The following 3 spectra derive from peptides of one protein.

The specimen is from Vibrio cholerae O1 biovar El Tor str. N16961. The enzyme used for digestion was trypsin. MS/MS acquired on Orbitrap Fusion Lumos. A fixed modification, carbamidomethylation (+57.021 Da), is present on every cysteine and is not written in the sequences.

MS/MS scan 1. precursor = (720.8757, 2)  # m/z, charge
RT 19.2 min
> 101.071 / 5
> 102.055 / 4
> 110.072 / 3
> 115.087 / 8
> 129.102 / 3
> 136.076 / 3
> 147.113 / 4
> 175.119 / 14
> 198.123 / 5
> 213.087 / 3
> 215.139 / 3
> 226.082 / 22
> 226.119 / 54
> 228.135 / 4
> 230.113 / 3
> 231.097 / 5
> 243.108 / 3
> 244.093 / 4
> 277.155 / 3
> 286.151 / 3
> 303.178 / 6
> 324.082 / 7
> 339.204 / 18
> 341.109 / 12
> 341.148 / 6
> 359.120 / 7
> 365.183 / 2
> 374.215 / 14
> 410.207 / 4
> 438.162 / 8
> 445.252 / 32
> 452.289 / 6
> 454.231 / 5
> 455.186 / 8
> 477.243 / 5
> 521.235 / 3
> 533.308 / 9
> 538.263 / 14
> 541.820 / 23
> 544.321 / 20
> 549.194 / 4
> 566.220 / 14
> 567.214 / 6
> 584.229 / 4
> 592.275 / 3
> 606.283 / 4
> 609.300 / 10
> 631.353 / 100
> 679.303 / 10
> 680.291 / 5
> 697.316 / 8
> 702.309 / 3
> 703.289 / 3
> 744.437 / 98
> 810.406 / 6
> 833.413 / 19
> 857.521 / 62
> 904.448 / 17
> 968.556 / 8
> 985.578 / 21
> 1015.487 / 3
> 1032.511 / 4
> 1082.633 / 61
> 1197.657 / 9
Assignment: ENDPQLLSVAAQR
Match probability: 0.99
Next best: none
Peak annotations: 101.071: immonium Q, 102.055: a1, 175.119: y1, 198.123: int. PQ-28, 213.087: int. DP, 226.082: b2-18, 226.119: int. PQ, 244.093: b2, 286.151: y2-17, 303.178: y2, 339.204: int. PQL, 341.109: b3-18, 341.148: int. DPQ, 359.120: b3, 374.215: y3, 438.162: b4-18, 445.252: y4, 452.289: int. PQLL, 454.231: int. DPQL, 455.186: int. NDPQ, 533.308: y10-17^2, 541.820: y10^2, 544.321: y5, 566.220: b5-18, 584.229: b5, 631.353: y6, 679.303: b6-18, 680.291: b6-17, 697.316: b6, 744.437: y7, 810.406: b7, 857.521: y8, 968.556: y9-17, 985.578: y9, 1082.633: y10, 1197.657: y11

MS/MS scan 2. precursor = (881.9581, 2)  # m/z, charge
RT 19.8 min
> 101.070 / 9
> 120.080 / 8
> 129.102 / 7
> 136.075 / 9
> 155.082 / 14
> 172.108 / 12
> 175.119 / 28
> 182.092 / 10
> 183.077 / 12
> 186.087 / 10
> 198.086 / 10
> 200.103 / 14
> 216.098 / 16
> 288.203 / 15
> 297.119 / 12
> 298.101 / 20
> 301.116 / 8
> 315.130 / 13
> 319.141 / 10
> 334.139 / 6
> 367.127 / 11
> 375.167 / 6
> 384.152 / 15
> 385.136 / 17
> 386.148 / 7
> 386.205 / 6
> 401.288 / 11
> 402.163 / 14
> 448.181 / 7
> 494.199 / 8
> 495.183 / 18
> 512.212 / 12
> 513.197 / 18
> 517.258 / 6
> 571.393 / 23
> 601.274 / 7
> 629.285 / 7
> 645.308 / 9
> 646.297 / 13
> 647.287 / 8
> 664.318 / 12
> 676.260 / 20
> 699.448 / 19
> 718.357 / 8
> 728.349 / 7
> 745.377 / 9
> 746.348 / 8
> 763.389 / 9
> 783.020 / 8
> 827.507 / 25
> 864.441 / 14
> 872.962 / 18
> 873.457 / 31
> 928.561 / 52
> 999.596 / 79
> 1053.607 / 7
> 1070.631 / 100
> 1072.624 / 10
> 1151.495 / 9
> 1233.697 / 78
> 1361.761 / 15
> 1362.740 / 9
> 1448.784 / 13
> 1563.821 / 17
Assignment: QADSQYAATQQGLILR
Match probability: 0.99
Next best: none
Peak annotations: 101.070: a1, 136.075: immonium Y, 172.108: a2, 175.119: y1, 182.092: b2-18, 183.077: b2-17, 186.087: int. QG, 198.086: int. SQ-18, 200.103: b2, 216.098: int. SQ, 288.203: y2, 297.119: b3-18, 298.101: b3-17, 315.130: b3, 384.152: b4-18, 385.136: b4-17, 401.288: y3, 402.163: b4, 512.212: b5-18, 513.197: b5-17, 571.393: y5, 676.260: b6-17, 699.448: y6, 827.507: y7, 872.962: precursor-18^2, 873.457: precursor-18^2 isotope, 928.561: y8, 999.596: y9, 1053.607: y10-17, 1070.631: y10, 1233.697: y11, 1361.761: y12, 1448.784: y13, 1563.821: y14

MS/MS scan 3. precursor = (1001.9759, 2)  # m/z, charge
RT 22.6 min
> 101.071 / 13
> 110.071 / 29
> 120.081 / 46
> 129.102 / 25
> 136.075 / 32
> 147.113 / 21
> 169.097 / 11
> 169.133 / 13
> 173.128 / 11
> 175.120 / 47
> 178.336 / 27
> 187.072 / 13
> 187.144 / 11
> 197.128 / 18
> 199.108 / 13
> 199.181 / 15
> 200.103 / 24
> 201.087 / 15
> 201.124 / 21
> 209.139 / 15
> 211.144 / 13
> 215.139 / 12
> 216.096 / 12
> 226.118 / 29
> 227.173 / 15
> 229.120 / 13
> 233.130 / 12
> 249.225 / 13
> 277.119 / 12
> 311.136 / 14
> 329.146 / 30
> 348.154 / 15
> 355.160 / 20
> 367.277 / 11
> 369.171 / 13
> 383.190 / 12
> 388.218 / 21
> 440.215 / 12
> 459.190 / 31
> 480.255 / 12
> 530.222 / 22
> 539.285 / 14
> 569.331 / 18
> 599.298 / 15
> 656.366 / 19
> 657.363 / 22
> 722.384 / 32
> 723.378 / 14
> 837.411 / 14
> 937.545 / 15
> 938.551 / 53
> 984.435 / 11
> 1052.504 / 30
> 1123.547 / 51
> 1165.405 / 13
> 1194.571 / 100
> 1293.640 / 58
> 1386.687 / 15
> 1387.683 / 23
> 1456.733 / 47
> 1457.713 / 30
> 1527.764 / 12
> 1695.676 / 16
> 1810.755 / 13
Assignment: QAEFAYVAASQDLEAAYR
Match probability: 0.99
Next best: none
Peak annotations: 101.071: a1, 120.081: immonium F, 136.075: immonium Y, 175.120: y1, 200.103: b2, 201.087: int. AE, 201.124: int. DL-28, 216.096: int. SQ, 229.120: int. DL, 277.119: int. EF, 311.136: b3-18, 329.146: b3, 348.154: int. AEF, 459.190: b4-17, 480.255: y4, 530.222: b5-17, 722.384: y6, 837.411: y7, 1052.504: y9, 1123.547: y10, 1194.571: y11, 1293.640: y12, 1456.733: y13, 1527.764: y14

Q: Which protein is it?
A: Outer membrane protein TolC (tolC, Q9K2Y1).

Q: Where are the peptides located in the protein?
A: ENDPQLLSVAAQR (34-46), QADSQYAATQQGLILR (113-128), QAEFAYVAASQDLEAAYR (318-335).

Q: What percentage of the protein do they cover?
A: 47 of 438 residues (11%).